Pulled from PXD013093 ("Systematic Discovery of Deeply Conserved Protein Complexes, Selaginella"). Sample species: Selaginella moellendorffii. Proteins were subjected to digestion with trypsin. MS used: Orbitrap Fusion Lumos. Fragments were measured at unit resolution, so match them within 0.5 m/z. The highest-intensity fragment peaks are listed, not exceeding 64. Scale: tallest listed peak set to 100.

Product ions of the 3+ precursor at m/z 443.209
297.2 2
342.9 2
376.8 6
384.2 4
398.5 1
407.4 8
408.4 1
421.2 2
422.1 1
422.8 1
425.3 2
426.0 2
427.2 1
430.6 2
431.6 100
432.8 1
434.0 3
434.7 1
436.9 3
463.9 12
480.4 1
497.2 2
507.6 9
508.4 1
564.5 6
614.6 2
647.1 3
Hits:
* EANSLEAEEHAK [90%]
Mods: none; Calculated mass: 1326.6052 Da; Precursor neutral mass: 1326.605 Da; Order taken from the database: E1-A2, A7-K12
Interpreted peaks:
342.9,y6^2
407.4,y7^2
463.9,y8^2
507.6,y9^2
564.5,y10^2
297.2,b3-H2O
384.2,b4-H2O
497.2,b5-H2O